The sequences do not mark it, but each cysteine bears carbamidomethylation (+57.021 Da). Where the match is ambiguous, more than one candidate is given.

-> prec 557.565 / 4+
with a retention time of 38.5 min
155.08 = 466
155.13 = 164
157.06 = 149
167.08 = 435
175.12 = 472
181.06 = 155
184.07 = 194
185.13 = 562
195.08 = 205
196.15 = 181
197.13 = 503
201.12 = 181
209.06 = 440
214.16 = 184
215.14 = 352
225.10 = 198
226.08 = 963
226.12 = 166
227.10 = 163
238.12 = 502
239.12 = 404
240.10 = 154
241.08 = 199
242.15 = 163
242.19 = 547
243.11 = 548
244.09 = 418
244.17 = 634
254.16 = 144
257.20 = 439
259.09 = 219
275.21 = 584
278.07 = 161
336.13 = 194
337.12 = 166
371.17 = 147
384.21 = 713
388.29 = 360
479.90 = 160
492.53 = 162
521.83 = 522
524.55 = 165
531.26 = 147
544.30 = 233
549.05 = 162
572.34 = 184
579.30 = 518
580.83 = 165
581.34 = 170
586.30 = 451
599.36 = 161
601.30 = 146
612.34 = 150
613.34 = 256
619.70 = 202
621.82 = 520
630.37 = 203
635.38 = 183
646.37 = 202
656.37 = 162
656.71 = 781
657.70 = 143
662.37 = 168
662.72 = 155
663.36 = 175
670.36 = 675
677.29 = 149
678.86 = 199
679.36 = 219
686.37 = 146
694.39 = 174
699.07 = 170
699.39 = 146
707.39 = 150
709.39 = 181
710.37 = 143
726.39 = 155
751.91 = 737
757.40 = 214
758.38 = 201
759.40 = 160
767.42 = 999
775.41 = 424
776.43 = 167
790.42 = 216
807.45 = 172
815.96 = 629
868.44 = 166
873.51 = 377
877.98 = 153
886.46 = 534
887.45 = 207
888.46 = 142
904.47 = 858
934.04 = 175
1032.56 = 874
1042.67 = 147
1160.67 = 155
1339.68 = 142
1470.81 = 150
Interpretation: NQQILKDQVKKEEEELKK [high]
Modified residues: none
Explained intensity: 32%
Cleavages seen: 13 of 17
Protein match: Early endosome antigen 1 (EEA1, Q15075)
Position in protein: 1192-1209
Species: Homo sapiens
Order not shown by the fragments: N1-Q2
Peak labels:
  226.08 b2-NH3
  1032.56 y8
  904.47 y7
  751.91 y12++
  815.96 y13++
  275.21 y2
  243.11 b2
  886.46 y7-H2O
  257.20 y2-H2O
  775.41 y6
  388.29 y3
  544.30 y13+++
  757.40 y6-H2O
  887.45 y7-NH3
  630.37 y10++
  646.37 y5
  619.70 y15+++
  758.38 y6-NH3
  225.10 b2-H2O
  694.39 y11++
  807.45 y13-NH3++
  662.37 y16+++
  580.83 y9++
  1160.67 y9
  371.17 b3

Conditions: Sample origin: Homo sapiens. Experimental condition: material: cultured colon cancer cells; method: Q Exactive LC-MS/MS. The digestion used trypsin. Frag. method: HCD.